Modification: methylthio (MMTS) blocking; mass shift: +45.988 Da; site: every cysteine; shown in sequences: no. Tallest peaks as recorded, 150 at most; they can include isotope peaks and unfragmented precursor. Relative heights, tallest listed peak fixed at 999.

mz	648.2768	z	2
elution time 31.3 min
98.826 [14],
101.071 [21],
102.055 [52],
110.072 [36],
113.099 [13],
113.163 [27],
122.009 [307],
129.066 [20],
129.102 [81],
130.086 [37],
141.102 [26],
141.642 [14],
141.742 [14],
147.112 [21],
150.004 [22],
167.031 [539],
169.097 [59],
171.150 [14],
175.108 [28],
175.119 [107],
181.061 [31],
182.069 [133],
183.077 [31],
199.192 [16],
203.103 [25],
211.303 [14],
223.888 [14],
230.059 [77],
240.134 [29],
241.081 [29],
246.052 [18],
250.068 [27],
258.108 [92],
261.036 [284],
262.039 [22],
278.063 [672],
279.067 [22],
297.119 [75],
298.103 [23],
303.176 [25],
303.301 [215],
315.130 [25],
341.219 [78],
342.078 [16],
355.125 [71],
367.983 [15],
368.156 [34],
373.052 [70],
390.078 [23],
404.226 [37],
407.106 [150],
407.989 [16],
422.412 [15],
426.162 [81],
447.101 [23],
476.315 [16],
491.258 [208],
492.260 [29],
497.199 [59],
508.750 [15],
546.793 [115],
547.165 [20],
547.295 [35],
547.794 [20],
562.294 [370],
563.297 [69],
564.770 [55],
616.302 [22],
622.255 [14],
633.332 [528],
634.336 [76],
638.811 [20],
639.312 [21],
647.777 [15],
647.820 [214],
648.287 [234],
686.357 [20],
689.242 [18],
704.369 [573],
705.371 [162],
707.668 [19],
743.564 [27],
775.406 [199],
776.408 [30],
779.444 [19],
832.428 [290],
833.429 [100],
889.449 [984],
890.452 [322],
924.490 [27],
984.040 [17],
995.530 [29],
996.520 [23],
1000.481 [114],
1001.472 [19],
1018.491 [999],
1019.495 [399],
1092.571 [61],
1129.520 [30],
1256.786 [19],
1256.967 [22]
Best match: CQEGGAAAASTQR
Certainty: 99%
Modifications: only the fixed ones; Formula: C48H82N18O20S2; Theoretical neutral mass: 1294.5394 Da; Precursor error: -0.3 ppm; Share of listed intensity explained: 71%; Bonds covered: 11 of 12; Observed mass: 1294.539 Da; Order not fixed by the main ion series: C1-Q2
Annotated peaks: y1 at 175.12, y2 at 303.18, y3 at 404.23, y4 at 491.26, y5 at 562.29, y6 at 633.33, y7 at 704.37, y8 at 775.41, y9 at 832.43, y10 at 889.45, y11 at 1018.49, b2 at 278.06, b3 at 407.11, y6-NH3 at 616.30, y7-H2O at 686.36, y11-H2O at 1000.48, y11-NH3 at 1001.47, y12-NH3 at 1129.52, y12-H2O++ at 564.77, b2-NH3 at 261.04, b3-NH3 at 390.08, b4-NH3 at 447.10, a1 at 122.01, a2 at 250.07, int GA at 129.07, int QE at 258.11, int QEG-H2O at 297.12, int QEG at 315.13, Imm-Q at 101.07, Imm-E at 102.06, b2-NH3 M+1 at 262.04, b2 M+1 at 279.07, y4 M+1 at 492.26, y5 M+1 at 563.30, y6 M+1 at 634.34, y7 M+1 at 705.37, y8 M+1 at 776.41, y9 M+1 at 833.43, y10 M+1 at 890.45, y11 M+1 at 1019.50

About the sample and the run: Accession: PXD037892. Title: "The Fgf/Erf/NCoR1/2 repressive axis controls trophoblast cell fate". The sample was taken from Mus musculus. Digestion protease: trypsin. Note that fragmentation was by HCD.